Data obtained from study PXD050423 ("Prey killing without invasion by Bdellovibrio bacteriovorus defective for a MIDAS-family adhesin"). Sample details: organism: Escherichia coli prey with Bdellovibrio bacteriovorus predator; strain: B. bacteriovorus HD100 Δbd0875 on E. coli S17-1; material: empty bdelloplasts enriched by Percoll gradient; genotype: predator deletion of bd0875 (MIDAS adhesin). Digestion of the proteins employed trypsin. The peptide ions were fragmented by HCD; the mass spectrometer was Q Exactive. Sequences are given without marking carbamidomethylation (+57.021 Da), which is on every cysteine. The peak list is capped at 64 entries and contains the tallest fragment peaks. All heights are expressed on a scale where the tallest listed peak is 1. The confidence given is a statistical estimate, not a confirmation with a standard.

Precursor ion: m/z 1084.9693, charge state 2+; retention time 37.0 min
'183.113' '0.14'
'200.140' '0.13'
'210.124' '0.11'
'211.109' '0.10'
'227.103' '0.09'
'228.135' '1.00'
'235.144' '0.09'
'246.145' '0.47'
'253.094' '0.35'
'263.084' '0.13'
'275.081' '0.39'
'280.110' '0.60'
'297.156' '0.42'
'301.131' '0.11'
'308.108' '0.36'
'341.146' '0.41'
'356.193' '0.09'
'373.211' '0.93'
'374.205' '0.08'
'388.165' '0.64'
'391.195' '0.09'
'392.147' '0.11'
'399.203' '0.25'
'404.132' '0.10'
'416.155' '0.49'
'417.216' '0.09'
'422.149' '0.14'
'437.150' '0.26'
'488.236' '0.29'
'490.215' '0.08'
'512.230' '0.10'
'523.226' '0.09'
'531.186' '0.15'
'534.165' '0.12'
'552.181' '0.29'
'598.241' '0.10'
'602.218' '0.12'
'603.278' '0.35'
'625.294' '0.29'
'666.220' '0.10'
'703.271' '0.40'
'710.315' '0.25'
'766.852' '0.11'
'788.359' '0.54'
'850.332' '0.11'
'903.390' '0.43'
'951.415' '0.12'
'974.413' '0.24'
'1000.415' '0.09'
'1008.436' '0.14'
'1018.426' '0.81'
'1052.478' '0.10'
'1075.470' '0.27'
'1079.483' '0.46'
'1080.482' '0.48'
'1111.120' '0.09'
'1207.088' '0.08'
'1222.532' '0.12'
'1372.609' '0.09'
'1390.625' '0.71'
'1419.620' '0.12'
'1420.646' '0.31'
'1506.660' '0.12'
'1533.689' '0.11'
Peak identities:
ion	m/z
a2	200.140
b2-H2O	210.124
b2-NH3	211.109
b2	228.135
y3	373.211
b3	388.165
int(AFTA)	391.195
int(FED)	392.147
int(DYH)	416.155
int(PAFT)	417.216
int(NCF)	422.149
int(CFE)	437.150
y4	488.236
int(DYHD)	531.186
int(PAFTAD)	603.278
y5	625.294
y6	788.359
y7	903.390
y8	974.413
y9	1075.470
y10	1222.532
y12-H2O	1372.609
y12	1390.625
Suggested sequence: INCFEDPAFTADYHDPEK
Estimated confidence: almost certain
PTMs: only the fixed ones
Mass error: +3.9 ppm
Neutral mass: 2167.924 Da